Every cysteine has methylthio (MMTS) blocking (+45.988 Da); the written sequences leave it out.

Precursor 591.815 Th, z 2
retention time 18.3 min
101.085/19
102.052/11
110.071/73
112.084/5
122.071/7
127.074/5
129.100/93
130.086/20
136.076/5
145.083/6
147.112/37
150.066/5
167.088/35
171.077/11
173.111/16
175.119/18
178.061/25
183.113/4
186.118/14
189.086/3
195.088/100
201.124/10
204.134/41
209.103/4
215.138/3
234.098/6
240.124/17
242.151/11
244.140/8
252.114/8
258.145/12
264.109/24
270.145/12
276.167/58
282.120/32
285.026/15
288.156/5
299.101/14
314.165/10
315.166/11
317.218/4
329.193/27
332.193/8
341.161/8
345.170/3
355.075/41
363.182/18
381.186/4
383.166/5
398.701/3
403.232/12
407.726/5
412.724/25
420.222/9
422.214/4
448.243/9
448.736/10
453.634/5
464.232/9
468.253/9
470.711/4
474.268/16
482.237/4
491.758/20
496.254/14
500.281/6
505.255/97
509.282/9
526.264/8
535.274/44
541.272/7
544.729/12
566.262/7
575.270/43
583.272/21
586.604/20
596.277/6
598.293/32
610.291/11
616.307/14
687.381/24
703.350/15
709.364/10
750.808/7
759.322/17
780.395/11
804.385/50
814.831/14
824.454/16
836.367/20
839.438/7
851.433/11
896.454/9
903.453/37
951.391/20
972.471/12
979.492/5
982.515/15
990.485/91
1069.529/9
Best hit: ISSAHNVAAQGK - very high, 99%
Modifications: none
Formula: C49H83N17O17
Precursor neutral mass: 1181.615 Da
Order not shown by the fragments: none
Explained peaks: 110.07 = H immonium; 535.27 = y11 2+; 204.13 = y2; 147.11 = y1; 412.72 = y8 2+; 687.38 = y7; 491.76 = y10 2+; 130.09 = y1-NH3; 474.27 = y5; 982.52 = y10; 496.25 = b5; 270.15 = b3-H2O; 403.23 = y4; 610.29 = b6; 851.43 = b9; 315.17 = y3-NH3; 242.15 = int. VAA; 780.40 = b8; 709.36 = b7; 201.12 = b2; 448.24 = y9 2+; 1069.53 = y11; 332.19 = y3; 526.26 = y11-H2O 2+; 979.49 = b10; 383.17 = int. SSAH; 288.16 = b3; 183.11 = b2-H2O; 422.21 = int. AHNV

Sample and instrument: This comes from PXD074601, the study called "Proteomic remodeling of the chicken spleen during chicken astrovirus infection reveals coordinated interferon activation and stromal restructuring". The sample was prepared from Gallus gallus. Sample details: strain: specific-pathogen-free White Leghorn; material: spleen; time: 4 days post-infection. The protein sample was treated with trypsin for digestion. Spectra were acquired on Q Exactive.